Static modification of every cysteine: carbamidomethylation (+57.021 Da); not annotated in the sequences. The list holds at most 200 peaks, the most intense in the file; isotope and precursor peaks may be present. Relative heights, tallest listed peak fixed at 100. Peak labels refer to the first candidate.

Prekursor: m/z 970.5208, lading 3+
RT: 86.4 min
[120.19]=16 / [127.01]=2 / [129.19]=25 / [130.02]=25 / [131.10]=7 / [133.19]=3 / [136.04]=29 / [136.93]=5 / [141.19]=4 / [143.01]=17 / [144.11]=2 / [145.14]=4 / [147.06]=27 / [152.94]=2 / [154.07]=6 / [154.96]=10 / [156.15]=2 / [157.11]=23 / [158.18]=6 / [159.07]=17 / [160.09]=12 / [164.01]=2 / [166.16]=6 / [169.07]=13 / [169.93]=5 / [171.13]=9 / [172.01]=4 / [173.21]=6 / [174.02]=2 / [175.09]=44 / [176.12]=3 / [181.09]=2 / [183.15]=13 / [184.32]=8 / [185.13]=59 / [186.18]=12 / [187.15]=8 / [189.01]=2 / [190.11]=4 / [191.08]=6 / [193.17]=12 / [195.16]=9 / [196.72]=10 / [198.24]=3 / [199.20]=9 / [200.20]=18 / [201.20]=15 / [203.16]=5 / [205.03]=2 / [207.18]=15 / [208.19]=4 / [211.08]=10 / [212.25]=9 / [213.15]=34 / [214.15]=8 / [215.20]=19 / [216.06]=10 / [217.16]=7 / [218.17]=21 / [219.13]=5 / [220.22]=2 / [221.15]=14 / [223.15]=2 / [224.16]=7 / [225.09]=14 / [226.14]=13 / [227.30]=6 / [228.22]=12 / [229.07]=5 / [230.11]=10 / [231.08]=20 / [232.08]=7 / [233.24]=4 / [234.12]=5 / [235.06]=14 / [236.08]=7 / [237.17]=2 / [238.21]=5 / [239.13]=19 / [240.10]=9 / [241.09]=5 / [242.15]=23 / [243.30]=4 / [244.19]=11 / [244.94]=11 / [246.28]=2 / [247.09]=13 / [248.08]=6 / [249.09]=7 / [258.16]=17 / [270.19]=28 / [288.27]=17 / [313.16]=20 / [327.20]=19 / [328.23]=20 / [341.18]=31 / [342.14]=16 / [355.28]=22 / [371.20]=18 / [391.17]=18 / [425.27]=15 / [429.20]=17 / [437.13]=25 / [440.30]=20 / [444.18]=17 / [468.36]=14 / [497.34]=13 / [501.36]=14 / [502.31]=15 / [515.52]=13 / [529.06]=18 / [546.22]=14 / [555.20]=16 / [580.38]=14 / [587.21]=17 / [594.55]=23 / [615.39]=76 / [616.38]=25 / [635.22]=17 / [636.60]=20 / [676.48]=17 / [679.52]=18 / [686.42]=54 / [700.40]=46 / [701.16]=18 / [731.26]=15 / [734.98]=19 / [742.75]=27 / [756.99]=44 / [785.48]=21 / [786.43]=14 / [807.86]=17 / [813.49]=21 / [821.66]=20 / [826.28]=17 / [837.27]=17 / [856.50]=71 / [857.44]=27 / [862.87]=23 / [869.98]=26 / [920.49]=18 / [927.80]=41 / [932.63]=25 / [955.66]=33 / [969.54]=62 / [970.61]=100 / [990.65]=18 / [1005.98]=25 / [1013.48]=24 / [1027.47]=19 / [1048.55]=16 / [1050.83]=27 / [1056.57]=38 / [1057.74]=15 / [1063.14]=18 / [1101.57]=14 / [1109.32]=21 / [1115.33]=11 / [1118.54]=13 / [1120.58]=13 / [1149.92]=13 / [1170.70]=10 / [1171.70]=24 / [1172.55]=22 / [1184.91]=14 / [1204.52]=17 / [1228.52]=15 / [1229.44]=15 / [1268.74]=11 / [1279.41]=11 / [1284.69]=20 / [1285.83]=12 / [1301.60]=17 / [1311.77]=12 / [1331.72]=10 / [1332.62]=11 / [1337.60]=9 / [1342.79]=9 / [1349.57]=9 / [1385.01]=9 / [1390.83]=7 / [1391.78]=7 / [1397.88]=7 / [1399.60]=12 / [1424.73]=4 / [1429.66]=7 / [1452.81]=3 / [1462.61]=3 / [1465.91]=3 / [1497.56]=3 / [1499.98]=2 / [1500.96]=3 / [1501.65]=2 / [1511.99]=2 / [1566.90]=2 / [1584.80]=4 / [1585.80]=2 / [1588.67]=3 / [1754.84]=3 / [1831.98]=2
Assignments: 175.09: y1, 615.39: y6, 686.42: y7, 785.48: y8, 856.50: y9, 955.66: y10, 1056.57: y11, 1171.70: y12, 1284.69: y13, 1397.88: y14, 213.15: b2, 270.19: b3, 341.18: b4, 700.40: b13++, 756.99: b14++, 813.49: b15++, 869.98: b16++, 927.80: b17++, 1027.47: b19++, 1063.14: b20++, 157.11: y1-H2O, 195.16: b2-H2O, 185.13: a2, 242.15: a3, 616.38: y6 isotope, 786.43: y8 isotope, 857.44: y9 isotope, 1172.55: y12 isotope, 1285.83: y13 isotope
Best match: LVGALVNEVHDDHLLLDTVAVAPGTQGR
Reliability: confident, 99%
Formula: C127H209N37O41 | Theoretical neutral mass: 2908.5407 Da | Precursor error: -0.0 ppm | Backbone bonds with an ion: 14 of 27 | Observed mass: 2908.541 Da | Residues whose order the peaks leave open: L1-V2, L5-H13, P23-G27

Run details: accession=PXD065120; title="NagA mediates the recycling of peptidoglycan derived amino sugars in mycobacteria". Sample: Mycolicibacterium smegmatis. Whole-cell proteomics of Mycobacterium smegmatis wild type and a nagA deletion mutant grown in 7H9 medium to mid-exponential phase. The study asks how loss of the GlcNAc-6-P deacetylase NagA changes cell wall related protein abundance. Cleavage enzyme: trypsin. Instrument for these spectra: Orbitrap Fusion. Fragment tolerance: 0.5 m/z.